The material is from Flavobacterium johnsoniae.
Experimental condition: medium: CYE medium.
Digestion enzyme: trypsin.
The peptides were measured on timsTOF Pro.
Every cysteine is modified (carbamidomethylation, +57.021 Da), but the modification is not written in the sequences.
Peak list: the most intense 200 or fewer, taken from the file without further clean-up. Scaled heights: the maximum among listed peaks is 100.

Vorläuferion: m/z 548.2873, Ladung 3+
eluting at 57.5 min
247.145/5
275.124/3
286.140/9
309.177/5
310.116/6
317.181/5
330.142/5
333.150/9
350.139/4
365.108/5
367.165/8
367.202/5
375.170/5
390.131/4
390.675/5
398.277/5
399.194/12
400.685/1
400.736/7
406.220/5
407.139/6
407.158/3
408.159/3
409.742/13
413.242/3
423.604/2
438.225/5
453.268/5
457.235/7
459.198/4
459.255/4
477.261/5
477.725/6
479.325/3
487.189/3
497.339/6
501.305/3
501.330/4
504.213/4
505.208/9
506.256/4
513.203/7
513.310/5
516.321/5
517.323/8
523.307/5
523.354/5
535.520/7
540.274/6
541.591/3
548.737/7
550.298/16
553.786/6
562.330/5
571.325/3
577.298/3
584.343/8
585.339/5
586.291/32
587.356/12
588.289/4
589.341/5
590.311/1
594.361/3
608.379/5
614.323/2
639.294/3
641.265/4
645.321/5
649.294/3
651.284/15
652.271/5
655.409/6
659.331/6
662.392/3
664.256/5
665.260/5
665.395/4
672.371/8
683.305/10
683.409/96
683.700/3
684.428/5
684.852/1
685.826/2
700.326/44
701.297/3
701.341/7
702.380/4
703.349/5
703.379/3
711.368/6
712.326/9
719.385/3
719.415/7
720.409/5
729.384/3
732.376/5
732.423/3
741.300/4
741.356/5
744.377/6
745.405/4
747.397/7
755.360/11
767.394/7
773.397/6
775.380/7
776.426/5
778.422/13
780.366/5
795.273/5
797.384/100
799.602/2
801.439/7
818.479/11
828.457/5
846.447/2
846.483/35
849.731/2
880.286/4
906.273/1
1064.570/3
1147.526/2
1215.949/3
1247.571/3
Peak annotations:
586.291 → y4
700.326 → y5
797.384 → y6
399.194 → y6++
398.277 → b4
497.339 → b5
683.409 → b7
846.483 → b8
683.305 → y5-NH3
780.366 → y6-NH3
390.675 → y6-NH3++
479.325 → b5-H2O
594.361 → b6-H2O
665.395 → b7-H2O
828.457 → b8-H2O
818.479 → a8
286.140 → int VDA
407.158 → int NYE
Call: VGLKVDAYPNYEFK
Chance of being right: 0.90
Modifications: none
Chemical formula: C78H115N17O22
Calculated monoisotopic mass: 1641.8403 Da
Intensity explained: 41%
Protein match: Membrane fusion protein, multidrug efflux system (SAMN05444388_102477, A0A1M5JDU9)
Organism: Flavobacterium johnsoniae
Neutral mass: 1641.840 Da